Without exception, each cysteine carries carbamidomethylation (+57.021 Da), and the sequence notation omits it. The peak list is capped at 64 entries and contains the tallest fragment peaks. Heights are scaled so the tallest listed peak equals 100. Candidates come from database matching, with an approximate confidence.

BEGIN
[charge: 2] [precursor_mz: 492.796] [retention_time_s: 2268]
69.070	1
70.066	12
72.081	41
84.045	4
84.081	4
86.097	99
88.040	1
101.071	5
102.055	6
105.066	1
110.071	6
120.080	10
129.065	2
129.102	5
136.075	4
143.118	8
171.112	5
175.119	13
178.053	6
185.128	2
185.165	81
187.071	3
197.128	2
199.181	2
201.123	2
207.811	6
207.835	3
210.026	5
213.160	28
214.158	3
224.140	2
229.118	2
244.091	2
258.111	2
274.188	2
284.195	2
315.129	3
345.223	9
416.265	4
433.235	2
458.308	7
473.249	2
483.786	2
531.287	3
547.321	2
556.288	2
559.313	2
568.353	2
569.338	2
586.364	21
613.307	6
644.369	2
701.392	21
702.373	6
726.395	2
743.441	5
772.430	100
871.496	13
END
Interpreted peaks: Imm-V at 72.081, Imm-Q-NH3 at 84.045, Imm-L/I at 86.097, Imm-D at 88.040, Imm-Q at 101.071, internal VA-CO at 143.118, internal VA at 171.112, y1 at 175.119, a2 at 185.165, internal AD at 187.071, b2 at 213.160, internal DQ at 244.091, b3 at 284.195, internal ADQ at 315.129, y3 at 345.223, y4 at 458.308, parent-H2O++ at 483.786, y5-NH3 at 569.338, y5 at 586.364, y6 at 701.392, y7 at 772.430, y8 at 871.496
Interpretation: LVADQLGIR
Match confidence: confident
Modified residues: none; Elemental formula: C43H77N13O13; Cleavages seen: 7 of 8; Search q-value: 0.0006; Taxon: Amycolatopsis mediterranei; Neutral mass: 983.577 Da

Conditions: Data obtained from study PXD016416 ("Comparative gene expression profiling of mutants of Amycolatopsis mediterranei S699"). The biological material was derived from Amycolatopsis mediterranei S699. Proteolysis was carried out with trypsin. MS used: Q Exactive.